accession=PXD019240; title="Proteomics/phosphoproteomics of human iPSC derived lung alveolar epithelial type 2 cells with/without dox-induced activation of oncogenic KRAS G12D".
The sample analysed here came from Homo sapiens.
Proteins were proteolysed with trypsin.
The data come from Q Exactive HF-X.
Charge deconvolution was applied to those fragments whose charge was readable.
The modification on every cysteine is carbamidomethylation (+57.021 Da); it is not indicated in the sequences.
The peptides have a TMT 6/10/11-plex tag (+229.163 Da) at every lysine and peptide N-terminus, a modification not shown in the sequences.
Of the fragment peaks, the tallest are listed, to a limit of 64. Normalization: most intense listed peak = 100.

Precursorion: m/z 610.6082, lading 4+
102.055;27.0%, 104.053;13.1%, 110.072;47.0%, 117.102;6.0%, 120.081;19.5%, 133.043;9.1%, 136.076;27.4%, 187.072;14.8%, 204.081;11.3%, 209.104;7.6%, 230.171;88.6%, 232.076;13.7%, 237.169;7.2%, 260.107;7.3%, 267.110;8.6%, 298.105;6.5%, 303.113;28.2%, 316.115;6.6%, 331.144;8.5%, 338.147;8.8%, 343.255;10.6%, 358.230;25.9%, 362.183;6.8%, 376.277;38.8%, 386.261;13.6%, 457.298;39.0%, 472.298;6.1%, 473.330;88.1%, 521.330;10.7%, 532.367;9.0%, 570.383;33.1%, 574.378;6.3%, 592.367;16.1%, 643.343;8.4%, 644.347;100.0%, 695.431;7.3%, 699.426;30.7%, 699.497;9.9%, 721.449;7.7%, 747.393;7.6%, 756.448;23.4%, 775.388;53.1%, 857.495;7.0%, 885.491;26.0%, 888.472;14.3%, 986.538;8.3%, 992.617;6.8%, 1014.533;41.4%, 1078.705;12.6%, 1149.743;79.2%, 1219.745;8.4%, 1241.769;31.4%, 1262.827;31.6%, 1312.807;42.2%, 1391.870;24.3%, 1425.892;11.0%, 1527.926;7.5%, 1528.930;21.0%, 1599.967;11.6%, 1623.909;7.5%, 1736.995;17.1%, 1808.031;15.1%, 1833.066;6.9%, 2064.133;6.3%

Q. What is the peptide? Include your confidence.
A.
- QVLEGEEIAYKFTPK (confidence 99%)

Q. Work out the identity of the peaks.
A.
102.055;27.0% [immonium E], 104.053;13.1% [?], 110.072;47.0% [?], 117.102;6.0% [?], 120.081;19.5% [immonium F], 133.043;9.1% [?], 136.076;27.4% [immonium Y], 187.072;14.8% [?], 204.081;11.3% [?], 209.104;7.6% [?], 230.171;88.6% [cleaved tag], 232.076;13.7% [?], 237.169;7.2% [y2^2], 260.107;7.3% [?], 267.110;8.6% [?], 298.105;6.5% [int. EGE-18], 303.113;28.2% [?], 316.115;6.6% [int. EGE], 331.144;8.5% [?], 338.147;8.8% [?], 343.255;10.6% [?], 358.230;25.9% [b1], 362.183;6.8% [?], 376.277;38.8% [y1], 386.261;13.6% [?], 457.298;39.0% [b2], 472.298;6.1% [?], 473.330;88.1% [y2], 521.330;10.7% [?], 532.367;9.0% [?], 570.383;33.1% [b3], 574.378;6.3% [y3], 592.367;16.1% [int. AYK], 643.343;8.4% [?], 644.347;100.0% [?], 695.431;7.3% [?], 699.426;30.7% [b4], 699.497;9.9% [?], 721.449;7.7% [y4], 747.393;7.6% [?], 756.448;23.4% [b5], 775.388;53.1% [?], 857.495;7.0% [a6], 885.491;26.0% [b6], 888.472;14.3% [?], 986.538;8.3% [a7], 992.617;6.8% [?], 1014.533;41.4% [b7], 1078.705;12.6% [y5], 1149.743;79.2% [?], 1219.745;8.4% [?], 1241.769;31.4% [y6], 1262.827;31.6% [?], 1312.807;42.2% [y7], 1391.870;24.3% [?], 1425.892;11.0% [y8], 1527.926;7.5% [?], 1528.930;21.0% [?], 1599.967;11.6% [?], 1623.909;7.5% [?], 1736.995;17.1% [?], 1808.031;15.1% [?], 1833.066;6.9% [?], 2064.133;6.3% [b14]